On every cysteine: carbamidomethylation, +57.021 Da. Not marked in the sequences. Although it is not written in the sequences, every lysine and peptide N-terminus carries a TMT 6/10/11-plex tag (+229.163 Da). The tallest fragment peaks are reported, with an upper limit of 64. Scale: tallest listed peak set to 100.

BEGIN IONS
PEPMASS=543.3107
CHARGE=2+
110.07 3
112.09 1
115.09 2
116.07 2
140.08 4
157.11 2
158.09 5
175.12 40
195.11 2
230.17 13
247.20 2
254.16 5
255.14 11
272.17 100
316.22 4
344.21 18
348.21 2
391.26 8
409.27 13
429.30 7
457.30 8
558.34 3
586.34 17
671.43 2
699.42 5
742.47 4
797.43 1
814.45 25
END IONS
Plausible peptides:
1. NIELDPR (near certain, 99%)
Formula: C44[13C]4H81N12[15N]O15
Calculated mass: 1084.6080 Da
Error: -1.0 ppm
Intensity explained: 86%
Neutral mass: 1084.607 Da
Assignments:
112.09	R-NH3 immonium
157.11	y1-H2O+
158.09	y1-NH3+
175.12	y1+
230.17	intact tag
254.16	y2-H2O+
255.14	y2-NH3+
272.17	y2+
316.22	a1+
344.21	b1+
429.30	a2+
457.30	b2+
558.34	a3+
586.34	b3+
671.43	a4+
699.42	b4+
797.43	b5-NH3+
814.45	b5+

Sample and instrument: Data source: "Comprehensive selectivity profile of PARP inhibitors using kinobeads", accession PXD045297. The sample was taken from Homo sapiens. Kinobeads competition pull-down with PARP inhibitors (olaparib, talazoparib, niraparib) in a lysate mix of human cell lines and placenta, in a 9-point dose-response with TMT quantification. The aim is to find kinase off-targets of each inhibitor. Lysate mix (HEK293, K-562, placenta, HepG2) incubated with kinobeads and inhibitor dose series (30 uM start, 5-fold dilution); TMT labelled, no offline fractionation, Orbitrap LC-MS/MS. Proteolysis was carried out with trypsin.